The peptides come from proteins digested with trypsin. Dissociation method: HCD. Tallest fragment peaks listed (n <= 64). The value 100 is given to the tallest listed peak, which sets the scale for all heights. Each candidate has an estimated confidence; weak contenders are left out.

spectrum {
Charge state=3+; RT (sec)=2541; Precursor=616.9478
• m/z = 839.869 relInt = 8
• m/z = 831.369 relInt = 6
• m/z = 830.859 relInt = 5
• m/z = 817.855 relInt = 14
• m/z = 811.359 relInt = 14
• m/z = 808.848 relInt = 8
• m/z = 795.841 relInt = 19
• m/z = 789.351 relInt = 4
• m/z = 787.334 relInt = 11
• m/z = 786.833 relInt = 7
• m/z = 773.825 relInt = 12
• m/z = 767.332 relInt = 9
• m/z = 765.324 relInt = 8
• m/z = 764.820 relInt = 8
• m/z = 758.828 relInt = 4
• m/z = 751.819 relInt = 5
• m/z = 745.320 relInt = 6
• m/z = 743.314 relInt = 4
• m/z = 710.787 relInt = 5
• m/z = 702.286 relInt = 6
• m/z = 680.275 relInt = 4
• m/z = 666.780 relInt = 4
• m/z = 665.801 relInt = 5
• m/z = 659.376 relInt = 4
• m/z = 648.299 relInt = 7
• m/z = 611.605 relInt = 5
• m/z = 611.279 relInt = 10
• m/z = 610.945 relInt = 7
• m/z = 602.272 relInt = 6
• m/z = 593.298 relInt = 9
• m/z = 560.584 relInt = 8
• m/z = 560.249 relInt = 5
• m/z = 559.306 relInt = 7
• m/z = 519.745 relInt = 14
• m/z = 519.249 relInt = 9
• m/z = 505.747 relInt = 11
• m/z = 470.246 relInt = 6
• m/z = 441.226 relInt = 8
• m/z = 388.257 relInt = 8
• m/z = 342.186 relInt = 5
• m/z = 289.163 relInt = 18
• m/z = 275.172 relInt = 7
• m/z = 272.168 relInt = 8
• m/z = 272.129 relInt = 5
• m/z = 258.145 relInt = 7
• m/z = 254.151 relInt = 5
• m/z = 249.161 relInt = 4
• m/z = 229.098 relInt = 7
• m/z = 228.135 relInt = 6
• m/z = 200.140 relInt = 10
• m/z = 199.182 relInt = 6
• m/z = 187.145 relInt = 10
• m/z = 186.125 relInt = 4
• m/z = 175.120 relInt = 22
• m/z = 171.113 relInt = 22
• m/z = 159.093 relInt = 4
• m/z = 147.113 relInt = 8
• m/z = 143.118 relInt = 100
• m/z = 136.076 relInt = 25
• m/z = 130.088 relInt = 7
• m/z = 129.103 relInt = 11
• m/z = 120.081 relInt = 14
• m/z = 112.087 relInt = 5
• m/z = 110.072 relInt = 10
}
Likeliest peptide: GITINTATVEYETENR + a calcium ion in place of two protons (+37.947 Da) (site open)
Match probability: 40%
Labelled peaks: 143.118 = a2+, 136.076 = immonium Y, 175.120 = y1+, 171.113 = b2+, 289.163 = y2+, 811.359 = y6+, 200.140 = int IN-CO, 611.279 = precursor-NH3+++, 519.249 = y4+, 839.869 = y14++, 560.584 = y14+++ isotope, 610.945 = precursor-H2O+++, 648.299 = y5+, 228.135 = int IN, 560.249 = y14+++, 112.087 = immonium R-NH3, 254.151 = b3-H2O+, 830.859 = y14-H2O++, 789.351 = y13++, 666.780 = y11-H2O++